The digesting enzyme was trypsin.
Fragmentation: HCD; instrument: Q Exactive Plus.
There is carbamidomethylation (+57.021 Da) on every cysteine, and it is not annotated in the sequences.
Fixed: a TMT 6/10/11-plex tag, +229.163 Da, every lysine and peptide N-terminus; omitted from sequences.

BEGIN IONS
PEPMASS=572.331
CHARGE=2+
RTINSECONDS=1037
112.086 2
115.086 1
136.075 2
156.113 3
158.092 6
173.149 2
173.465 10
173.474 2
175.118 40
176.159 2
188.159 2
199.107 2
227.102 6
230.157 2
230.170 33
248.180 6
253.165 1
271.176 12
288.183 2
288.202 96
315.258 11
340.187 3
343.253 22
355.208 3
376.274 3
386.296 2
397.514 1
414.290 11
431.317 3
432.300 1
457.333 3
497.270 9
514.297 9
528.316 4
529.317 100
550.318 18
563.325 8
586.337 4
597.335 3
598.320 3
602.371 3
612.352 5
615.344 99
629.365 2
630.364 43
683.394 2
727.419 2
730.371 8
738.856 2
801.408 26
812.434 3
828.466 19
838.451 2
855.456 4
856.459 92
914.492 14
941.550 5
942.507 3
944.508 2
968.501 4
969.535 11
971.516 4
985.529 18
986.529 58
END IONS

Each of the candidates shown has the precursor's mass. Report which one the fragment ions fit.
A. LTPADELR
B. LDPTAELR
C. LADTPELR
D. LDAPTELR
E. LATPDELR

(C)
Matched ions (b and y): 7 for A, 7 for B, 13 for C, 9 for D and 9 for E.

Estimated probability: 0.99
Marked peaks: 112.086 (R-NH3 immonium), 158.092 (y1-NH3), 175.118 (y1), 199.107 (int. TP), 227.102 (int. PE), 230.170 (whole tag), 271.176 (y2-NH3), 288.202 (y2), 315.258 (a1), 340.187 (int. PEL), 343.253 (b1), 386.296 (a2), 414.290 (b2), 497.270 (y4-NH3), 514.297 (y4), 529.317 (b3), 563.325 (parent-H2O++), 597.335 (y5-H2O), 598.320 (y5-NH3), 602.371 (a4), 612.352 (b4-H2O), 615.344 (y5), 630.364 (b4), 727.419 (b5), 730.371 (y6), 801.408 (y7), 828.466 (a6), 838.451 (b6-H2O), 856.459 (b6), 941.550 (a7), 969.535 (b7)